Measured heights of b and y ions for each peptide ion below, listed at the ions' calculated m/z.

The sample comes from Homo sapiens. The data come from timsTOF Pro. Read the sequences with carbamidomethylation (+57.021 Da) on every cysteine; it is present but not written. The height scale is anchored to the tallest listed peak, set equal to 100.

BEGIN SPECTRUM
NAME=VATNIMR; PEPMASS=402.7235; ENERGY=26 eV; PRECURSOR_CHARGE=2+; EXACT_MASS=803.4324
# MZ,Rel. Int.,Annotation
705.37,100,y(6)
533.29,83,y(4)
634.33,67,y(5)
419.24,51,y(3)
306.16,43,y(2)
386.20,30,b(4)
END SPECTRUM

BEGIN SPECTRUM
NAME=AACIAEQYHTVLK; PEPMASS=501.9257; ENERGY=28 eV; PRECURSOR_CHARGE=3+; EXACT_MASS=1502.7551
# MZ,Rel. Int.,Annotation
544.79,100,y(9) 2+
509.27,74,y(8) 2+
601.33,73,y(10) 2+
460.31,65,y(4)
597.37,50,y(5)
888.49,41,y(7)
303.11,38,b(3)
1017.54,34,y(8)
1088.57,27,y(9)
444.75,17,y(7) 2+
760.44,7,y(6)
END SPECTRUM

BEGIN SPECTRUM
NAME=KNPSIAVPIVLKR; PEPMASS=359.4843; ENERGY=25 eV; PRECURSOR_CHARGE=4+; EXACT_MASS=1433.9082
# MZ,Rel. Int.,Annotation
515.37,100,y(4)
314.73,58,y(5) 2+
725.50,39,y(6)
416.30,35,y(3)
540.31,27,b(5)
427.23,22,b(4)
611.35,20,b(6)
628.45,17,y(5)
363.26,10,y(6) 2+
END SPECTRUM

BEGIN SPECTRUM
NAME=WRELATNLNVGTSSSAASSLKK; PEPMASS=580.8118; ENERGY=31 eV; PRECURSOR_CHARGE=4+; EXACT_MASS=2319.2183
# MZ,Rel. Int.,Annotation
533.79,100,y(11) 2+
475.32,99,y(4)
871.44,78,b(7)
379.20,75,b(6) 2+
562.30,73,y(12) 2+
585.31,67,b(4)
656.35,63,b(5)
878.49,63,y(9)
704.43,58,y(7)
1066.57,57,y(11)
984.53,56,b(8)
844.42,54,b(16) 2+
725.40,52,y(15) 2+
436.22,52,b(7) 2+
343.19,51,b(2)
562.36,51,y(5)
388.29,46,y(3)
791.46,39,y(8)
1098.57,39,b(9)
965.53,38,y(10)
1067.58,35,y(21) 2+
1123.60,33,y(12)
757.40,27,b(6)
633.39,15,y(6)
END SPECTRUM

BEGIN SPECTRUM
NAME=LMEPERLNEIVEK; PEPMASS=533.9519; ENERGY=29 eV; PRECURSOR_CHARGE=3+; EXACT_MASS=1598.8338
# MZ,Rel. Int.,Annotation
678.36,100,y(11) 2+
613.84,82,y(10) 2+
844.48,82,y(7)
556.77,65,b(9) 2+
743.88,65,y(12) 2+
245.13,64,b(2)
500.79,61,y(8) 2+
276.16,51,y(2)
1112.54,38,b(9)
END SPECTRUM

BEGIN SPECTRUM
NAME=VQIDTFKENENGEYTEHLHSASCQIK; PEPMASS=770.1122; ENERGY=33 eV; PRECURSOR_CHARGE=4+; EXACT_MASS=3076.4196
# MZ,Rel. Int.,Annotation
602.80,100,b(10) 2+
548.29,93,y(4)
456.25,89,b(4)
228.13,85,b(2)
1187.54,82,y(20) 2+
1043.53,77,y(9)
1123.49,77,y(19) 2+
880.41,63,y(15) 2+
704.36,61,b(6)
937.43,61,y(16) 2+
590.80,60,y(10) 2+
834.38,56,b(14) 2+
787.38,55,y(13) 2+
851.90,52,y(14) 2+
793.39,47,y(7)
706.36,46,y(6)
1001.95,45,y(17) 2+
538.27,41,b(9) 2+
341.22,37,b(3)
832.46,36,b(7)
1058.97,14,y(18) 2+
END SPECTRUM

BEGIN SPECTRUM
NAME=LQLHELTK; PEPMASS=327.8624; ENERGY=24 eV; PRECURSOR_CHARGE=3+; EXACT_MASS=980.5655
# MZ,Rel. Int.,Annotation
490.29,100,y(4)
361.24,93,y(3)
242.15,92,b(2)
314.18,91,y(5) 2+
621.34,73,b(5)
492.29,64,b(4)
627.35,58,y(5)
END SPECTRUM

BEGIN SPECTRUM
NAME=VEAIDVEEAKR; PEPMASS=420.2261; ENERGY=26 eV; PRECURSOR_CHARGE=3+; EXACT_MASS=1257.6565
# MZ,Rel. Int.,Annotation
632.34,100,y(5)
503.29,59,y(4)
480.26,52,y(8) 2+
374.25,51,y(3)
229.12,47,b(2)
300.16,45,b(3)
846.43,44,y(7)
731.40,42,y(6)
303.21,33,y(2)
580.30,32,y(10) 2+
423.72,29,y(7) 2+
515.78,26,y(9) 2+
413.24,21,b(4)
959.52,21,y(8)
END SPECTRUM

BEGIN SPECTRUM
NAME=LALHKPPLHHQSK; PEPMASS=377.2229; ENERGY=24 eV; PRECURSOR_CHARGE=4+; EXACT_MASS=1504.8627
# MZ,Rel. Int.,Annotation
423.73,100,y(7) 2+
499.26,89,y(4)
472.26,73,y(8) 2+
636.32,67,y(5)
234.14,65,y(2)
943.51,54,y(8)
749.41,51,y(6)
362.20,49,y(3)
846.46,43,y(7)
379.24,37,b(7) 2+
END SPECTRUM

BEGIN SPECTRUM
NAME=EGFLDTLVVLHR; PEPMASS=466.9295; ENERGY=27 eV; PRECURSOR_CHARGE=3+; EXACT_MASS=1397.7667
# MZ,Rel. Int.,Annotation
419.27,100,y(7) 2+
312.20,97,y(5) 2+
312.18,86,y(2)
425.26,65,y(3)
524.33,61,y(4)
952.56,56,y(8)
623.40,47,y(5)
736.48,41,y(6)
663.30,36,b(6)
END SPECTRUM

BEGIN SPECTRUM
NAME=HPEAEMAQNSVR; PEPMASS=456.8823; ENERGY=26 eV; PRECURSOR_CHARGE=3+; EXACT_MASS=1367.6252
# MZ,Rel. Int.,Annotation
475.26,100,y(4)
564.24,88,b(5)
235.12,82,b(2)
348.14,77,b(6) 2+
435.20,67,b(4)
603.32,67,y(5)
361.22,57,y(3)
364.16,49,b(3)
548.23,43,b(10) 2+
766.32,43,b(7)
674.36,38,y(6)
695.28,36,b(6)
805.40,31,y(7)
END SPECTRUM